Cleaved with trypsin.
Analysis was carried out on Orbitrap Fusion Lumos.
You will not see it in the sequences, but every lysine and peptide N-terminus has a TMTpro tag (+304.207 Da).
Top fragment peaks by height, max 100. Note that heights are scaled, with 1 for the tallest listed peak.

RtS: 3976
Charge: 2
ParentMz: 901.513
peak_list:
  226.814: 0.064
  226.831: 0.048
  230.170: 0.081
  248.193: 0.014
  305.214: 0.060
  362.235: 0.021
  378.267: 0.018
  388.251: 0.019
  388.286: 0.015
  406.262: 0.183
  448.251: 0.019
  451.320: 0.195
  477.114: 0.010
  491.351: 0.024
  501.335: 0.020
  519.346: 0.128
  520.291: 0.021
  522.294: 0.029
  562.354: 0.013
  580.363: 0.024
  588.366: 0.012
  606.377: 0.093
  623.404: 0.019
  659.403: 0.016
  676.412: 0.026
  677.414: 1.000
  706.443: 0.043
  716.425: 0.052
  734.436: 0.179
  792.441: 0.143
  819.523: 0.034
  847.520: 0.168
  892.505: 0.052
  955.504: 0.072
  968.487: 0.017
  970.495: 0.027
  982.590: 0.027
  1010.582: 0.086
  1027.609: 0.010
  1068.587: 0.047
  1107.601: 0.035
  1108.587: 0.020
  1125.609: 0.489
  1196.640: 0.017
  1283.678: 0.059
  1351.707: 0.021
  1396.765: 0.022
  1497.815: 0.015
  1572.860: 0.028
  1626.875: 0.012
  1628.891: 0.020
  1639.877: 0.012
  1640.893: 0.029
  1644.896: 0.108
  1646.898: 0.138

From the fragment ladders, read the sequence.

Precursor at m/z 901.513 and 2+, hence neutral mass 1801.011 Da.

y series from the C-terminal end, starting value H2O + H+ (19.018):
y1 451.320: +432.302 = K(+304.21)
y2 580.363: +129.043 = E
y3 677.414: +97.051 = P
y4 792.441: +115.027 = D
y5 955.504: +163.063 = Y
y6 1068.587: +113.083 = L/I
y7 1196.640: +128.053 = Q
y8 1283.678: +87.038 = S
y9 1396.765: +113.087 = L/I
Beyond the last y ion, up to the whole peptide (MH+): 405.25 = T with the terminal +304.21

b ladder from the N-terminus, baseline proton = 1.007:
b1 406.262: +405.255 = T with the terminal +304.21
b2 519.346: +113.084 = L/I
b3 606.377: +87.031 = S
b4 734.436: +128.059 = Q
b5 847.520: +113.084 = L/I
b6 1010.582: +163.062 = Y
b7 1125.609: +115.027 = D
b9 1351.707: +226.098 = possibly E + P
Between the last b ion and the whole peptide (MH+ - H2O): 432.30 = K(+304.21)

The matching peptide is TISQLYDPEK; 1801.012 Da is its calculated mass. The mass differences alone cannot distinguish L from I.

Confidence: 0.99
Peak assignments:
tag ion 305.214
a1 378.267
b1 406.262
y1 451.320
a2 491.351
b2-H2O 501.335
b2 519.346
y2-H2O 562.354
y2 580.363
b3-H2O 588.366
b3 606.377
y3-H2O 659.403
y3 677.414
a4 706.443
b4-H2O 716.425
b4 734.436
y4 792.441
a5 819.523
b5 847.520
prec-H2O++ 892.505
y5 955.504
a6 982.590
b6 1010.582
y6 1068.587
b7-H2O 1107.601
b7-NH3 1108.587
b7 1125.609
y7 1196.640
y8 1283.678
b9 1351.707
y9 1396.765